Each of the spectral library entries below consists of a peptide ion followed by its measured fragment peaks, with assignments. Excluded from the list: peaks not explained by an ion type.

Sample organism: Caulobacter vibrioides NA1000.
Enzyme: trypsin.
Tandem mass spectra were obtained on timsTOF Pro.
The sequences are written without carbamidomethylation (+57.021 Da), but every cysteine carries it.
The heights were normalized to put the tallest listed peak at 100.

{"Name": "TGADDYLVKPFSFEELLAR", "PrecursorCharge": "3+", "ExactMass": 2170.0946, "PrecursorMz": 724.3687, "peak_list": [[228.169,5,"internal VK"],[230.113,2,"b3"],[246.153,2,"y2"],[345.140,4,"b4"],[359.122,2,"internal GADD"],[359.242,6,"y3"],[394.122,3,"internal DDY"],[439.242,3,"y7 2+"],[442.158,6,"b5-H2O"],[460.166,16,"b5"],[460.254,2,"internal KPFS"],[472.322,5,"y4"],[507.206,4,"internal DDYL"],[530.762,2,"b10 2+"],[595.812,2,"y10-H2O 2+"],[601.364,19,"y5"],[605.216,12,"b6-H2O"],[623.227,9,"b6"],[712.844,2,"b13-NH3 2+"],[718.304,5,"b7-H2O"],[718.364,3,"prec-H2O 3+"],[730.407,17,"y6"],[736.313,13,"b7"],[835.375,10,"b8"],[877.479,9,"y7"],[963.482,2,"b9"],[964.510,10,"y8"],[1111.579,3,"y9"],[1191.601,2,"y10-NH3"],[1208.629,31,"y10"],[1336.723,31,"y11"],[1435.789,22,"y12"],[1548.875,32,"y13"],[1570.734,3,"b14"],[1711.932,32,"y14"],[1808.942,2,"y15-H2O"],[1826.970,25,"y15"],[1941.990,38,"y16"],[2013.029,39,"y17"],[2070.049,24,"y18"],[2171.101,100,"prec"]]}
How sure: 0.99

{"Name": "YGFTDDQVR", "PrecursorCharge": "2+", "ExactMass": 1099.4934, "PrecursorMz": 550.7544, "peak_list": [[221.091,6,"b2"],[221.130,2,"internal FT-CO"],[249.122,3,"internal FT"],[274.185,2,"y2"],[306.143,3,"internal GFT"],[332.108,2,"internal TDD"],[368.161,8,"b3"],[402.244,21,"y3"],[431.706,4,"y7-H2O 2+"],[460.166,3,"internal TDDQ"],[517.271,32,"y4"],[632.299,70,"y5"],[715.335,6,"y6-H2O"],[733.345,100,"y6"],[862.409,8,"y7-H2O"],[880.414,35,"y7"],[919.428,15,"y8-H2O"],[937.434,62,"y8"]]}
How sure: 0.99

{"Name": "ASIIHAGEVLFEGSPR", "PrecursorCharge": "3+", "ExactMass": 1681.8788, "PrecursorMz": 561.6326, "peak_list": [[254.149,3,"b3-H2O"],[364.234,4,"internal IIH"],[390.204,7,"b8 2+"],[395.165,5,"internal HAGE"],[398.216,8,"y4-H2O"],[399.194,4,"y4-NH3"],[416.224,70,"y4"],[494.308,9,"a5"],[496.284,11,"b10 2+"],[522.303,4,"b5"],[527.256,34,"y5-H2O"],[545.267,71,"y5"],[593.337,13,"b6"],[674.325,22,"y6-H2O"],[692.335,100,"y6"],[751.409,8,"a8"],[761.402,3,"b8-H2O"],[779.405,50,"b8"],[805.421,18,"y7"],[850.473,8,"a9"],[878.473,68,"b9"],[963.564,3,"a10"],[991.565,19,"b10"],[1611.845,18,"y15"]]}
How sure: 0.99